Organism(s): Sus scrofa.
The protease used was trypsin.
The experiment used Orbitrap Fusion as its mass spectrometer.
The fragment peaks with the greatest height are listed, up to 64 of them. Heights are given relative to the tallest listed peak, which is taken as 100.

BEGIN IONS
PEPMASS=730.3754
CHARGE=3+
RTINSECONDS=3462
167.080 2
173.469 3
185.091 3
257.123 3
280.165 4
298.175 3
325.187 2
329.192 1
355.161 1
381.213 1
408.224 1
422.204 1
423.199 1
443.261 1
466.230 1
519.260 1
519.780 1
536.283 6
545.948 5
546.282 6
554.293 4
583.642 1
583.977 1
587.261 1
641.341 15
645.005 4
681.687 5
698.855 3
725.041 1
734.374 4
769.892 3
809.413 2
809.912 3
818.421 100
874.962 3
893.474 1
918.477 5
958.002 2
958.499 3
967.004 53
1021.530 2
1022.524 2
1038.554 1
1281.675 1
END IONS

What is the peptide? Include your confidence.
GAQPSIPAADGSVPVVRPC(cm)PGR
Match confidence: 0.99
Competing matches: none in contention

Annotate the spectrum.
167.080 → PS-H2O internal
185.091 → PS internal
257.123 → b3
280.165 → PSI-H2O internal
298.175 → PSI internal
329.192 → y3
355.161 → PAAD internal
423.199 → b5-H2O
519.780 → y9^2+
536.283 → b6-H2O
554.293 → b6
587.261 → y5
641.341 → y12^2+
645.005 → y19^3+
698.855 → y13^2+
734.374 → y14^2+
769.892 → y15^2+
809.413 → y16-H2O^2+
809.912 → y16-NH3^2+
818.421 → y16^2+
874.962 → y17^2+
918.477 → y18^2+
958.002 → y19-H2O^2+
958.499 → y19-NH3^2+
967.004 → y19^2+
1021.530 → y9-NH3
1022.524 → y20-NH3^2+
1038.554 → y9
1281.675 → y12